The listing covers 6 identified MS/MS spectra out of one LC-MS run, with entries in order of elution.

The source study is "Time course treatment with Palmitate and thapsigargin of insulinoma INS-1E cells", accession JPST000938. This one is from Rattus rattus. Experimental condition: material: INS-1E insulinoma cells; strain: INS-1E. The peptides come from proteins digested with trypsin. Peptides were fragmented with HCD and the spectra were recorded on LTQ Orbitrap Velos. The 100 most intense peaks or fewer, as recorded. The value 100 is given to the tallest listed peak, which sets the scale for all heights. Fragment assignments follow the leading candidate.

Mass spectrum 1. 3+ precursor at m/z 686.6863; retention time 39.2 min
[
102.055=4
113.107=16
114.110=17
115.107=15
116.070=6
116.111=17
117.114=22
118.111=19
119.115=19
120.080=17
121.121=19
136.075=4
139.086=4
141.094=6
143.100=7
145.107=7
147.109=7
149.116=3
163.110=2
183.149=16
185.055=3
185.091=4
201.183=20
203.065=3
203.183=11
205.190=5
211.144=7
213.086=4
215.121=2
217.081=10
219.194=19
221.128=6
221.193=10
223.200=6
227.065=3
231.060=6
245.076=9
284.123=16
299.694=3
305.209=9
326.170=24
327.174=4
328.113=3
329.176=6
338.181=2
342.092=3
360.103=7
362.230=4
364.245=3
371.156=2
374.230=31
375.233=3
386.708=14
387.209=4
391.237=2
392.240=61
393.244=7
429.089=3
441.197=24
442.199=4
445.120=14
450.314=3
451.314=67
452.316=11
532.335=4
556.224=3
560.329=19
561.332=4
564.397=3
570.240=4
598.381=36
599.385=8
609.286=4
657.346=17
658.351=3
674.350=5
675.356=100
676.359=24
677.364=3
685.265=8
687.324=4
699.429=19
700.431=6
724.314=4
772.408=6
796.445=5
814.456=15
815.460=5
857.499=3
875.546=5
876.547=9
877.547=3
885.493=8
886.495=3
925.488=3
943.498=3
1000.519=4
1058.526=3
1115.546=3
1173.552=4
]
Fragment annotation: 451.314 (y1 +K[iTRAQ8plex]); 598.381 (y2 +F); 299.694 (y2++); 699.429 (y3 +T); 814.456 (y4 +D); 943.498 (y5 +E); 1058.526 (y6 +D); 1173.552 (y7 +D); 392.240 (b1 +[iTRAQ8plex]-S); 560.329 (b3 +PA); 675.356 (b4 +D); 772.408 (b5 +P); 885.493 (b6 +L); 1000.519 (b7 +D); 1115.546 (b8 +D); 796.445 (y4-H2O); 925.488 (y5-H2O); 657.346 (b4-H2O); 364.245 (a1); 532.335 (a3); 857.499 (a6); 183.149 (int PL-CO); 185.091 (int DP-CO); 203.065 (int DD-CO); 211.144 (int PL); 213.086 (int DP); 217.081 (int DT); 227.065 (int DE-H2O); 231.060 (int DD); 245.076 (int DE); 284.123 (int PAD); 326.170 (int DPL); 342.092 (int DDE-H2O); 360.103 (int DDE); 441.197 (int DPLD); 570.240 (int PLDDE); 609.286 (int PADPLD); 685.265 (int PLDDED); 102.055 (imm E); 305.209 (intact tag); 113.107 (reporter ion); 114.110 (reporter ion); 115.107 (reporter ion); 116.111 (reporter ion); 117.114 (reporter ion); 118.111 (reporter ion); 119.115 (reporter ion); 121.121 (reporter ion); 327.174 (int DPL M+1); 393.244 (b1 M+1); 442.199 (int DPLD M+1); 452.316 (y1 M+1); 561.332 (b3 M+1); 599.385 (y2 M+1); 658.351 (b4-H2O M+1); 676.359 (b4 M+1); 677.364 (b4 M+2); 700.431 (y3 M+1); 815.460 (y4 M+1); 886.495 (b6 M+1)
Possible identities: {"[iTRAQ8plex]-SPADPLDDEDTFK[iTRAQ8plex]": 0.99}

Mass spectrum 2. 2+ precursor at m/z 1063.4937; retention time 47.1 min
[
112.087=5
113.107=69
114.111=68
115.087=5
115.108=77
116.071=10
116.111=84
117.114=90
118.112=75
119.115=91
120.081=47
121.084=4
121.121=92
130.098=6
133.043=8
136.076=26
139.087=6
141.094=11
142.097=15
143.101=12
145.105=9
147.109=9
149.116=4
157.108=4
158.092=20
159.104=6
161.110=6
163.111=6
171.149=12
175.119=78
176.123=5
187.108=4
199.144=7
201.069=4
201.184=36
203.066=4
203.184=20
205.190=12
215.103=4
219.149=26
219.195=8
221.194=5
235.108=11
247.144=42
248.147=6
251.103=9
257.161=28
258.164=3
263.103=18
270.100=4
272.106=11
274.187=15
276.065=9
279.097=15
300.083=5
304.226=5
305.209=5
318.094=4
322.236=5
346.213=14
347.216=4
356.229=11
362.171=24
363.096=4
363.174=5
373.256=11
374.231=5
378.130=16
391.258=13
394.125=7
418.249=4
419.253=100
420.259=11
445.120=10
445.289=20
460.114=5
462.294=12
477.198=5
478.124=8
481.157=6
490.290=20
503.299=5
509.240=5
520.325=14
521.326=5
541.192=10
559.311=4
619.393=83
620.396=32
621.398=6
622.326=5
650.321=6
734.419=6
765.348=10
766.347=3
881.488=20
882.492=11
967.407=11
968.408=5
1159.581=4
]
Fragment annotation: 175.119 (y1 +R); 274.187 (y2 +V); 373.256 (y3 +V); 520.325 (y4 +F); 619.393 (y5 +V); 734.419 (y6 +D); 881.488 (y7 +F); 1159.581 (y9 +YD); 419.253 (b1 +[iTRAQ8plex]-N); 490.290 (b2 +A); 650.321 (b3 +C[Carbamidomethyl]); 765.348 (b4 +D); 967.407 (b6 +SD); 157.108 (y1-H2O); 158.092 (y1-NH3); 257.161 (y2-NH3); 356.229 (y3-NH3); 503.299 (y4-NH3); 391.258 (a1); 462.294 (a2); 622.326 (a3); 171.149 (int VV-CO); 187.108 (int DV-CO); 199.144 (int VV); 203.066 (int DS); 215.103 (int DV); 219.149 (int VF-CO); 235.108 (int DF-CO); 247.144 (int VF); 251.103 (int DY-CO); 263.103 (int DF); 276.065 (int C[Carbamidomethyl]D); 279.097 (int DY); 300.083 (int DSD-H2O); 318.094 (int DSD); 346.213 (int VFV); 362.171 (int FDV); 363.096 (int C[Carbamidomethyl]DS); 378.130 (int DFD); 394.125 (int DYD); 477.198 (int DFDV); 478.124 (int C[Carbamidomethyl]DSD); 481.157 (int DSDY); 509.240 (int FDVF); 541.192 (int DYDF); 112.087 (imm R-NH3); 133.043 (imm C(cam)); 136.076 (imm Y); 305.209 (intact tag); 113.107 (reporter ion); 114.111 (reporter ion); 115.108 (reporter ion); 116.111 (reporter ion); 117.114 (reporter ion); 118.112 (reporter ion); 119.115 (reporter ion); 121.121 (reporter ion); 176.123 (y1 M+1); 248.147 (int VF M+1); 258.164 (y2-NH3 M+1); 347.216 (int VFV M+1); 363.174 (int FDV M+1); 420.259 (b1 M+1); 521.326 (y4 M+1); 620.396 (y5 M+1); 621.398 (y5 M+2); 766.347 (b4 M+1); 882.492 (y7 M+1); 968.408 (b6 M+1)
Possible identities: {"[iTRAQ8plex]-NAC[Carbamidomethyl]DSDYDFDVFVVR": 0.99}

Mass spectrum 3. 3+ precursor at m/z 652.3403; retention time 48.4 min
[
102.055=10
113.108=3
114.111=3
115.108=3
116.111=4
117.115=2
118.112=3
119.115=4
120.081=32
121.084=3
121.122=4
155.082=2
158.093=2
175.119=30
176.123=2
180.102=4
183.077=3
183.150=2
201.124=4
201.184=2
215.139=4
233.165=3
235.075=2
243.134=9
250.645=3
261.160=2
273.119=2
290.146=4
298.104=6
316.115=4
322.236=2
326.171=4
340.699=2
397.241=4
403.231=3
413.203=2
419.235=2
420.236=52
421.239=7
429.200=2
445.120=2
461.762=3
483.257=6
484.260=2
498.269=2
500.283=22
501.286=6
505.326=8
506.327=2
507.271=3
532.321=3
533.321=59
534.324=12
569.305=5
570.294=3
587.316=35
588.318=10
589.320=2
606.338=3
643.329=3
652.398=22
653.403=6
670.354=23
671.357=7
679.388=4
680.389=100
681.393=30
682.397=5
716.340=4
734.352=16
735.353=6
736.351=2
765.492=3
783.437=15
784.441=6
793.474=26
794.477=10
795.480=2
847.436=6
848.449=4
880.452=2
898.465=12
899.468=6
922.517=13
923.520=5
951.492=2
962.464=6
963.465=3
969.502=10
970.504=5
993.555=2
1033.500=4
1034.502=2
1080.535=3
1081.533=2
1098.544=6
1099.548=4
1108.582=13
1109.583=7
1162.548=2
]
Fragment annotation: 175.119 (y1 +R); 290.146 (y2 +D); 403.231 (y3 +L); 500.283 (y4 +P); 250.645 (y4++); 587.316 (y5 +S); 734.352 (y6 +M[Oxidation]); 847.436 (y7 +L); 962.464 (y8 +D); 1033.500 (y9 +A); 1162.548 (y10 +E); 420.236 (b1 +[iTRAQ8plex]-D); 533.321 (b2 +L); 680.389 (b3 +F); 793.474 (b4 +I); 922.517 (b5 +E); 993.555 (b6 +A); 1108.582 (b7 +D); 158.093 (y1-NH3); 273.119 (y2-NH3); 483.257 (y4-NH3); 569.305 (y5-H2O); 570.294 (y5-NH3); 670.354 (y6-CH4SO); 716.340 (y6-H2O); 783.437 (y7-CH4SO); 898.465 (y8-CH4SO); 969.502 (y9-CH4SO); 1098.544 (y10-CH4SO); 505.326 (a2); 765.492 (a4); 215.139 (int IE-CO); 233.165 (int LF-CO); 235.075 (int M[Oxidation]S); 243.134 (int IE); 261.160 (int LF); 298.104 (int EAD-H2O); 316.115 (int EAD); 326.171 (int PLD); 413.203 (int SPLD); 429.200 (int IEAD); 102.055 (imm E); 113.108 (reporter ion); 114.111 (reporter ion); 115.108 (reporter ion); 116.111 (reporter ion); 117.115 (reporter ion); 118.112 (reporter ion); 119.115 (reporter ion); 121.122 (reporter ion); 176.123 (y1 M+1); 421.239 (b1 M+1); 484.260 (y4-NH3 M+1); 501.286 (y4 M+1); 506.327 (a2 M+1); 534.324 (b2 M+1); 588.318 (y5 M+1); 589.320 (y5 M+2); 671.357 (y6-CH4SO M+1); 681.393 (b3 M+1); 682.397 (b3 M+2); 735.353 (y6 M+1); 736.351 (y6 M+2); 784.441 (y7-CH4SO M+1); 794.477 (b4 M+1); 795.480 (b4 M+2); 848.449 (y7 M+1); 899.468 (y8-CH4SO M+1); 923.520 (b5 M+1); 963.465 (y8 M+1); 970.504 (y9-CH4SO M+1); 1034.502 (y9 M+1); 1099.548 (y10-CH4SO M+1); 1109.583 (b7 M+1)
Possible identities: {"[iTRAQ8plex]-DLFIEADLM[Oxidation]SPLDR": 0.99}

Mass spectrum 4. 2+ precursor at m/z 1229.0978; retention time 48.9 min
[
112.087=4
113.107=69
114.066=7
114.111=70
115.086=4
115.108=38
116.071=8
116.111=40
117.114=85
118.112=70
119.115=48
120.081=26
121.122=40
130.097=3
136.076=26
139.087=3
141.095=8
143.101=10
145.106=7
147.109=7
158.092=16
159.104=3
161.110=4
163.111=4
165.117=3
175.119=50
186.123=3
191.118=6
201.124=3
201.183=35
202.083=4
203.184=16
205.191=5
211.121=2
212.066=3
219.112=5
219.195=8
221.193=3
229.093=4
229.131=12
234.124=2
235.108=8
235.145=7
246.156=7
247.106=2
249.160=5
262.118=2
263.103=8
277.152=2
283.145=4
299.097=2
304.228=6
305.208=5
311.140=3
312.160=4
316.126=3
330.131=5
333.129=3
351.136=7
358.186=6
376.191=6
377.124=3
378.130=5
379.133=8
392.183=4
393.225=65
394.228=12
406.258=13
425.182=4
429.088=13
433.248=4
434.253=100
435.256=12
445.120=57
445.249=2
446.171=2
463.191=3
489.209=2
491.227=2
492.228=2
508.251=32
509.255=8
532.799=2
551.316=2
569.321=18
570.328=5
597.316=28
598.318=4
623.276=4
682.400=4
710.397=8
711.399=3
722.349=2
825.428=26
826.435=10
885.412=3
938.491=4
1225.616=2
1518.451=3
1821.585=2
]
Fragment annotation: 175.119 (y1 +R); 246.156 (y2 +A); 393.225 (y3 +F); 508.251 (y4 +D); 623.276 (y5 +D); 722.349 (y6 +V); 885.412 (y7 +Y); 434.253 (b1 +[iTRAQ8plex]-E); 597.316 (b2 +Y); 710.397 (b3 +L); 825.428 (b4 +D); 158.092 (y1-NH3); 229.131 (y2-NH3); 376.191 (y3-NH3); 491.227 (y4-NH3); 406.258 (a1); 569.321 (a2); 682.400 (a3); 191.118 (int FA-CO); 202.083 (int SN); 219.112 (int FA); 229.093 (int NN); 234.124 (int NF-CO); 235.108 (int DF-CO); 249.160 (int YL-CO); 262.118 (int NF); 263.103 (int DF); 277.152 (int YL); 283.145 (int FY-CO); 311.140 (int FY); 316.126 (int SNN); 330.131 (int VDD); 378.130 (int DDF); 392.183 (int YLD); 425.182 (int NFY); 463.191 (int SNNF); 112.087 (imm R-NH3); 136.076 (imm Y); 305.208 (intact tag); 113.107 (reporter ion); 114.111 (reporter ion); 115.108 (reporter ion); 116.111 (reporter ion); 117.114 (reporter ion); 118.112 (reporter ion); 119.115 (reporter ion); 121.122 (reporter ion); 394.228 (y3 M+1); 435.256 (b1 M+1); 509.255 (y4 M+1); 570.328 (a2 M+1); 598.318 (b2 M+1); 711.399 (b3 M+1); 826.435 (b4 M+1)
Possible identities: {"[iTRAQ8plex]-EYLDLTASNNFYVDDFAR": 0.99}

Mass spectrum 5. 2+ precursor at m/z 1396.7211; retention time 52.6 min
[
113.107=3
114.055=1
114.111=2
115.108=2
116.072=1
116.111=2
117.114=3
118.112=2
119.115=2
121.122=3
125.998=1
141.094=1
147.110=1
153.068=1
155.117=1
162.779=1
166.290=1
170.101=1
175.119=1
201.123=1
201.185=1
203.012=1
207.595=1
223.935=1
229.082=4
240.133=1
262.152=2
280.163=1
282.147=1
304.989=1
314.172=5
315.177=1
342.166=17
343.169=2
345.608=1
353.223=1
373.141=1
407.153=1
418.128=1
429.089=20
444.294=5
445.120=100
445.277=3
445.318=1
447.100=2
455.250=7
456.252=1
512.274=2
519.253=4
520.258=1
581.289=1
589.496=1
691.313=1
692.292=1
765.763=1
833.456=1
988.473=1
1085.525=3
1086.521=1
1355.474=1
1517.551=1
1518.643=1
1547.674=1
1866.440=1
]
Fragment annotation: 175.119 (y1 +R); 262.152 (y2 +S); 519.253 (y4 +QE); 988.473 (y9); 1085.525 (y10 +P); 229.082 (b2 +[Acetyl]-AD); 342.166 (b3 +L); 455.250 (b4 +L); 512.274 (b5 +G); 581.289 (b6-H2O); 314.172 (a3); 282.147 (int PPS); 373.141 (int DQE); 113.107 (reporter ion); 114.111 (reporter ion); 115.108 (reporter ion); 116.111 (reporter ion); 117.114 (reporter ion); 118.112 (reporter ion); 119.115 (reporter ion); 121.122 (reporter ion); 315.177 (a3 M+1); 343.169 (b3 M+1); 456.252 (b4 M+1); 520.258 (y4 M+1); 1086.521 (y10 M+1)
Possible identities: {"[Acetyl]-ADLLGSILSSM[Oxidation]EK[iTRAQ8plex]PPSLGDQESR": 0.90}

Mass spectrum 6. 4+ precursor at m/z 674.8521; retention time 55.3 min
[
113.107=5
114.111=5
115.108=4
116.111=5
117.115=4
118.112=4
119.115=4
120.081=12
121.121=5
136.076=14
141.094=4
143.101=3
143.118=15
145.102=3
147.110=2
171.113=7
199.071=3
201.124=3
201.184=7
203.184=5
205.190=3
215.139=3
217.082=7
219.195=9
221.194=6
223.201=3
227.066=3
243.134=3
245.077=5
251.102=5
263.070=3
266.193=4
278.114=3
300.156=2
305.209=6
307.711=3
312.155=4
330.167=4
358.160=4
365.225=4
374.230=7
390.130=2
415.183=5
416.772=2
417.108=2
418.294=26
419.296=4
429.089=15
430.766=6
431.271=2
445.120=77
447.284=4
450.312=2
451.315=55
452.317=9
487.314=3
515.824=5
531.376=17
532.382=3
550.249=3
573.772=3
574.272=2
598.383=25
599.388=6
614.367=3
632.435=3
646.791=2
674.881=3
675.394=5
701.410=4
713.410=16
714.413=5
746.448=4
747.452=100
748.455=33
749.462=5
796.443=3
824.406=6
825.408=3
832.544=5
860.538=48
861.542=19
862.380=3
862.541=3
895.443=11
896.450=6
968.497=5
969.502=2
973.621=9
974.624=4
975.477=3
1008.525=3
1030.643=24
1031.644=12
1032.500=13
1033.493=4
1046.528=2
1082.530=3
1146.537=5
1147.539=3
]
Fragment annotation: 451.315 (y1 +K[iTRAQ8plex]); 598.383 (y2 +F); 713.410 (y3 +D); 975.477 (y5 +DM[Oxidation]); 1032.500 (y6 +G); 1146.537 (y7 +N); 573.772 (y7++); 862.380 (y12++); 418.294 (b1 +[iTRAQ8plex]-L); 531.376 (b2 +L); 632.435 (b3 +T); 747.452 (b4 +D); 860.538 (b5 +I); 973.621 (b6 +L); 1030.643 (b7 +G); 796.443 (y4-CH4SO); 968.497 (y6-CH4SO); 1082.530 (y7-CH4SO); 646.791 (y8-NH3++); 832.544 (a5); 143.118 (int LG-CO); 171.113 (int LG); 199.071 (int TD-H2O); 215.139 (int LT); 217.082 (int TD); 227.066 (int ED-H2O); 243.134 (int IE); 245.077 (int ED); 263.070 (int DM[Oxidation]); 278.114 (int YN); 300.156 (int GIE); 312.155 (int LTD-H2O); 330.167 (int LTD); 358.160 (int IED); 415.183 (int GIED); 136.076 (imm Y); 305.209 (intact tag); 113.107 (reporter ion); 114.111 (reporter ion); 115.108 (reporter ion); 116.111 (reporter ion); 117.115 (reporter ion); 118.112 (reporter ion); 119.115 (reporter ion); 121.121 (reporter ion); 419.296 (b1 M+1); 452.317 (y1 M+1); 532.382 (b2 M+1); 574.272 (y7++ M+1); 599.388 (y2 M+1); 714.413 (y3 M+1); 748.455 (b4 M+1); 749.462 (b4 M+2); 861.542 (b5 M+1); 862.541 (b5 M+2); 969.502 (y6-CH4SO M+1); 974.624 (b6 M+1); 1031.644 (b7 M+1); 1033.493 (y6 M+1); 1147.539 (y7 M+1)
Possible identities: {"[iTRAQ8plex]-LLTDILGIEDYNGDM[Oxidation]DFK[iTRAQ8plex]": 0.99}